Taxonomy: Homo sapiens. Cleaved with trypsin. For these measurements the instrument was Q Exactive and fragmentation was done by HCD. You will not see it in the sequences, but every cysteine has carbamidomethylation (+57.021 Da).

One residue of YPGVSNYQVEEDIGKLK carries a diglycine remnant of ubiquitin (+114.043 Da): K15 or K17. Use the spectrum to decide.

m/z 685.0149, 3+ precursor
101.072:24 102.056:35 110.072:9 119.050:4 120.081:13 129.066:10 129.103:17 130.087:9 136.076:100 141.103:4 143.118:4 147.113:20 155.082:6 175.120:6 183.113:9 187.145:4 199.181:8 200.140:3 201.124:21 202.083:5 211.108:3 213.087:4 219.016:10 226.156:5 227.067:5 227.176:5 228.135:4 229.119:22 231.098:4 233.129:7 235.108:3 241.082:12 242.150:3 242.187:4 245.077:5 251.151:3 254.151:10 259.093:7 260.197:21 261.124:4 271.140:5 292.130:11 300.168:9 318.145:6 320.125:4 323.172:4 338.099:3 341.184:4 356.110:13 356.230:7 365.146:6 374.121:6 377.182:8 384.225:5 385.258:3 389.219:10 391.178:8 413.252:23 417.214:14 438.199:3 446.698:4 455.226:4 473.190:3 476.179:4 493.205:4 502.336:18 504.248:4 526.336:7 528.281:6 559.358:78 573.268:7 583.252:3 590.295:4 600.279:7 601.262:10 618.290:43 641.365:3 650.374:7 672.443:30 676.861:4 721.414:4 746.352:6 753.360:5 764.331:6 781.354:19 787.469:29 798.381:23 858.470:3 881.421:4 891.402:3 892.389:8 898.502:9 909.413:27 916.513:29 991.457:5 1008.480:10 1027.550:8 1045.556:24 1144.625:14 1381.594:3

Ion evidence (y1 at 147.113 and y2 at 260.197) fits K15, not K17. YPGVSNYQVEEDIGK(gg)LK, with K15 as the site.

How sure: very likely, 95%
Peak labels:
m/z 147.113: y1
m/z 260.197: y2
m/z 502.336: y3
m/z 559.358: y4
m/z 672.443: y5
m/z 787.469: y6
m/z 916.513: y7
m/z 1045.556: y8
m/z 1144.625: y9
m/z 261.124: b2
m/z 318.145: b3
m/z 417.214: b4
m/z 504.248: b5
m/z 618.290: b6
m/z 781.354: b7
m/z 909.413: b8
m/z 1008.480: b9
m/z 1381.594: b12
m/z 129.103: y1-H2O
m/z 130.087: y1-NH3
m/z 242.187: y2-H2O
m/z 898.502: y7-H2O
m/z 1027.550: y8-H2O
m/z 600.279: b6-H2O
m/z 601.262: b6-NH3
m/z 764.331: b7-NH3
m/z 891.402: b8-H2O
m/z 892.389: b8-NH3
m/z 991.457: b9-NH3
m/z 233.129: a2
m/z 389.219: a4
m/z 590.295: a6
m/z 753.360: a7
m/z 881.421: a8
m/z 155.082: internal PG
m/z 200.140: internal QV-CO
m/z 201.124: internal VE-CO
m/z 202.083: internal SN
m/z 211.108: internal VE-H2O
m/z 227.067: internal ED-H2O
m/z 228.135: internal QV
m/z 229.119: internal VE
m/z 231.098: internal EE-CO
m/z 241.082: internal EE-H2O
m/z 245.077: internal ED
m/z 254.151: internal PGV
m/z 259.093: internal EE
m/z 292.130: internal YQ
m/z 300.168: internal GK(gg)
m/z 341.184: internal PGVS
m/z 356.110: internal EED-H2O
m/z 356.230: internal K(gg)L
m/z 365.146: internal SNY
m/z 374.121: internal EED
m/z 413.252: internal IGK(gg)
m/z 455.226: internal PGVSN
m/z 473.190: internal VEED
m/z 493.205: internal SNYQ
m/z 526.336: internal IGK(gg)L
m/z 528.281: internal DIGK(gg)
m/z 101.072: imm Q
m/z 102.056: imm E
m/z 136.076: imm Y